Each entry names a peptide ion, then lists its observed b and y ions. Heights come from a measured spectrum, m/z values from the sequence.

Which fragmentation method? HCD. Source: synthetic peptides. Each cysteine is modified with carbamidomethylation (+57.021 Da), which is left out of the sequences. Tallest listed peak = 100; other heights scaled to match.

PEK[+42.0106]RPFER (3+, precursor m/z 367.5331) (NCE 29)
	175.119 , 23 = y1
	199.108 , 9 = b3²⁺
	227.103 , 3 = b2
	274.645 , 4 = y4²⁺
	277.158 , 3 = b4²⁺
	304.162 , 3 = y2
	352.696 , 4 = y5²⁺
	399.219 , 1 = b6²⁺
	437.748 , 45 = y6²⁺
	451.230 , 4 = y3
	463.740 , 2 = b7²⁺
	502.270 , 100 = y7²⁺
	548.283 , 26 = y4

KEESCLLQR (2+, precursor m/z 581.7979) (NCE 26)
	175.119 , 14 = y1
	258.145 , 10 = b2
	303.178 , 11 = y2
	387.187 , 11 = b3
	416.262 , 12 = y3
	474.219 , 3 = b4
	517.750 , 2 = y8²⁺
	529.346 , 10 = y4
	634.250 , 3 = b5
	689.376 , 13 = y5
	747.334 , 6 = b6
	776.408 , 39 = y6
	860.418 , 8 = b7
	905.451 , 83 = y7
	988.477 , 6 = b8
	1034.494 , 100 = y8

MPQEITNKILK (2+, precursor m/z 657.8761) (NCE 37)
	147.113 , 86 = y1
	229.101 , 21 = b2
	260.197 , 100 = y2
	357.159 , 46 = b3
	358.737 , 2 = y6²⁺
	373.281 , 24 = y3
	415.279 , 3 = y7²⁺
	486.202 , 54 = b4
	501.376 , 22 = y4
	528.281 , 5 = b9²⁺
	543.830 , 13 = y9²⁺
	592.356 , 86 = y10²⁺
	599.286 , 22 = b5
	615.419 , 22 = y5
	700.333 , 10 = b6
	716.466 , 63 = y6
	814.376 , 8 = b7
	829.551 , 52 = y7
	942.471 , 10 = b8
	958.593 , 76 = y8
	1055.555 , 11 = b9
	1086.652 , 33 = y9
	1183.704 , 16 = y10

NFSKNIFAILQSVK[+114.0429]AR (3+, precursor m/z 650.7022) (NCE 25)
	175.119 , 8 = y1
	246.156 , 10 = y2
	262.119 , 11 = b2
	337.701 , 4 = y5²⁺
	401.730 , 13 = y6²⁺
	426.224 , 6 = b7²⁺
	458.272 , 20 = y7²⁺
	461.743 , 41 = b8²⁺
	488.294 , 30 = y3
	514.814 , 7 = y8²⁺
	518.285 , 36 = b9²⁺
	574.827 , 11 = b10²⁺
	587.362 , 35 = y4
	623.867 , 4 = y10²⁺
	674.394 , 100 = y5
	682.372 , 6 = b12²⁺
	704.373 , 8 = b6
	802.453 , 100 = y6
	844.994 , 9 = y14²⁺
	851.441 , 8 = b7
	888.494 , 5 = b15²⁺
	915.537 , 38 = y7
	922.478 , 69 = b8
	1028.621 , 7 = y8
	1035.562 , 50 = b9
	1148.646 , 10 = b10

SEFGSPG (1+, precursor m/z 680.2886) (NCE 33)
	173.092 , 100 = y2
	217.082 , 33 = b2
	260.124 , 15 = y3
	317.146 , 1 = y4
	364.150 , 8 = b3
	421.172 , 6 = b4
	464.214 , 3 = y5
	508.204 , 8 = b5

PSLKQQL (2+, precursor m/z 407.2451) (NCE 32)
	132.102 , 49 = y1
	185.092 , 72 = b2
	260.160 , 11 = y2
	277.668 , 7 = b5²⁺
	298.176 , 33 = b3
	315.203 , 25 = y5²⁺
	341.698 , 8 = b6²⁺
	388.219 , 22 = y3
	426.271 , 18 = b4
	516.314 , 58 = y4
	554.330 , 41 = b5
	629.398 , 30 = y5
	682.388 , 26 = b6
	716.430 , 100 = y6

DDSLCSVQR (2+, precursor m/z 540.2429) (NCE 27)
	175.119 , 11 = y1
	231.061 , 27 = b2
	303.178 , 16 = y2
	318.093 , 25 = b3
	325.158 , 5 = y5²⁺
	381.700 , 4 = y6²⁺
	402.246 , 7 = y3
	425.216 , 5 = y7²⁺
	431.177 , 5 = b4
	489.278 , 38 = y4
	591.208 , 4 = b5
	649.309 , 100 = y5
	762.393 , 23 = y6
	849.425 , 23 = y7

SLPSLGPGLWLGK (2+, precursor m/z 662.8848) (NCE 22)
	201.123 , 3 = b2
	204.134 , 1 = y2
	498.292 , 2 = b5
	555.314 , 2 = b6
	562.827 , 100 = y11²⁺
	770.456 , 4 = y7
	827.477 , 8 = y8
	940.561 , 1 = y9
	1027.594 , 1 = y10
	1124.646 , 6 = y11

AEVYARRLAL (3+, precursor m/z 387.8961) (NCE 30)
	132.102 , 3 = y1
	201.087 , 12 = b2
	203.139 , 6 = y2
	350.235 , 2 = y6²⁺
	431.767 , 19 = y7²⁺
	472.324 , 2 = y4
	480.275 , 5 = b8²⁺
	481.301 , 100 = y8²⁺
	545.822 , 57 = y9²⁺